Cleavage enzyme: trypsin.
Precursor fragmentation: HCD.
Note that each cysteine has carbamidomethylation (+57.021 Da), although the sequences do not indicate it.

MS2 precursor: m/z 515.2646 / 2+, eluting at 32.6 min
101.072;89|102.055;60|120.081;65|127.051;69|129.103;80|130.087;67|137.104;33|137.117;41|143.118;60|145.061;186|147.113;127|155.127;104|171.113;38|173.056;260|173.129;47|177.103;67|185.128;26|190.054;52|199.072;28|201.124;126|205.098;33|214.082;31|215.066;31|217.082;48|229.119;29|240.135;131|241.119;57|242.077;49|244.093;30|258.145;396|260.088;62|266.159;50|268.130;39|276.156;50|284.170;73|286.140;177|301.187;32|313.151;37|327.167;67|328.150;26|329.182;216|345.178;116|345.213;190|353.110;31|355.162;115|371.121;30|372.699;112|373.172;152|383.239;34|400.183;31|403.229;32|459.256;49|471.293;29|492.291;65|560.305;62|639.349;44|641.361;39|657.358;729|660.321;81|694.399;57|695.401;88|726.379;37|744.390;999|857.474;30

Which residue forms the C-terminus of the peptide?
Lysine, i.e. K.

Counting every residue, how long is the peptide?
The peptide is 10 residues long.

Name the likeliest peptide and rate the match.
N[Deamidated]GISPTNPTK
Confidence in the match: almost certain
Competing matches: none

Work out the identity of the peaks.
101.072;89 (n/a)|102.055;60 (n/a)|120.081;65 (n/a)|127.051;69 (n/a)|129.103;80 (y1-H2O+)|130.087;67 (y1-NH3+)|137.104;33 (n/a)|137.117;41 (n/a)|143.118;60 (int(GI-CO))|145.061;186 (a2+)|147.113;127 (y1+)|155.127;104 (n/a)|171.113;38 (int(GI))|173.056;260 (b2+)|173.129;47 (int(IS-CO))|177.103;67 (n/a)|185.128;26 (n/a)|190.054;52 (n/a)|199.072;28 (n/a)|201.124;126 (int(IS))|205.098;33 (n/a)|214.082;31 (n/a)|215.066;31 (n/a)|217.082;48 (n/a)|229.119;29 (n/a)|240.135;131 (n/a)|241.119;57 (n/a)|242.077;49 (n/a)|244.093;30 (n/a)|258.145;396 (a3+)|260.088;62 (n/a)|266.159;50 (n/a)|268.130;39 (b3-H2O+)|276.156;50 (n/a)|284.170;73 (n/a)|286.140;177 (b3+)|301.187;32 (n/a)|313.151;37 (int(PTN))|327.167;67 (n/a)|328.150;26 (n/a)|329.182;216 (y6++)|345.178;116 (a4+)|345.213;190 (y3+)|353.110;31 (n/a)|355.162;115 (b4-H2O+)|371.121;30 (n/a)|372.699;112 (y7++)|373.172;152 (b4+)|383.239;34 (n/a)|400.183;31 (int(SPTN))|403.229;32 (n/a)|459.256;49 (y4+)|471.293;29 (n/a)|492.291;65 (n/a)|560.305;62 (y5+)|639.349;44 (y6-H2O+)|641.361;39 (n/a)|657.358;729 (y6+)|660.321;81 (n/a)|694.399;57 (n/a)|695.401;88 (n/a)|726.379;37 (y7-H2O+)|744.390;999 (y7+)|857.474;30 (y8+)

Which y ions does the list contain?
y1, y3, y4, y5, y6, y7 and y8.

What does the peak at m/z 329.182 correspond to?
m/z 329.182 is y6++: the last 6 residues (PTNPTK), charge 2+.